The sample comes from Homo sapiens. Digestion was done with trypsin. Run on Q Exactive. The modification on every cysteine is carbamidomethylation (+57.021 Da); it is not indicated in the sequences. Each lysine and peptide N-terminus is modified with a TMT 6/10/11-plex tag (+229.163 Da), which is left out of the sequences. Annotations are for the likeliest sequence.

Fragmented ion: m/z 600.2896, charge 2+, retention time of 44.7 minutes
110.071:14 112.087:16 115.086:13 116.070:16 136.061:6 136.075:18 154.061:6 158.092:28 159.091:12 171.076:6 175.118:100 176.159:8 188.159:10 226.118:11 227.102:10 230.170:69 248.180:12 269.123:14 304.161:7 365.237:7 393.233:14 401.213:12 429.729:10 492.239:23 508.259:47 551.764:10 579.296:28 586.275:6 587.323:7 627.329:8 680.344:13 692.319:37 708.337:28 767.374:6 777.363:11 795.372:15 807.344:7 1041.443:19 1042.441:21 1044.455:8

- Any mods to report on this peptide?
  Yes - deamidation on N2.

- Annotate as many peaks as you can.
  175.12 (y1), 304.16 (y2), 492.24 (y4), 692.32 (y6), 807.34 (y7), 393.23 (b1), 508.26 (b2), 579.30 (b3), 708.34 (b4), 795.37 (b5), 158.09 (y1-NH3), 777.36 (b5-H2O), 365.24 (a1), 680.34 (a4), 767.37 (a5), 112.09 (Imm-R-NH3), 136.08 (Imm-Y), 230.17 (intact tag)

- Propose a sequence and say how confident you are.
    YN[Deamidated]AESTER | 99%